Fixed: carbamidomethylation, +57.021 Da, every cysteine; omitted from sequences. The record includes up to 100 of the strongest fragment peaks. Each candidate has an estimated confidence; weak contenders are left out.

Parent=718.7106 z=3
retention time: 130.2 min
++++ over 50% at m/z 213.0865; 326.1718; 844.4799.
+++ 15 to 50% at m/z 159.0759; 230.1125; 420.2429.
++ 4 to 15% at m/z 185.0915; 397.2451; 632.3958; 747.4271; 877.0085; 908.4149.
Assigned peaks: y(4) 420.2429, y(6) 632.3958, y(7) 747.4271, y(8) 844.4799, b(2) 159.0759, b(3) 230.1125, b(9) 908.4149, internal PD-CO 185.0915, internal PD 213.0865, internal PDL 326.1718
Candidate: TGAMFASELFGVVPDLVTTAK
Est. probability: 90%
Modified residues: none | Formula: C98H156N22O30S | Calculated mass: 2153.1078 Da | Precursor mass error: +1.0 ppm | Bond coverage: 7 of 20 | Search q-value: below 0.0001 | Observed mass: 2153.110 Da

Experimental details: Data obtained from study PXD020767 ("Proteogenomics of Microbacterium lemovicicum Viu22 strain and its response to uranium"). Organism(s): Microbacterium sp. LEw-1055. Proteins separated by SDS-PAGE, bands sliced and digested with trypsin; peptides analysed by nanoLC-MS/MS on a Q Exactive HF with a 180-min gradient. Recorded for this sample: strain: Viu22. The protease here was trypsin. Measurements were performed with Q Exactive HF as the instrument.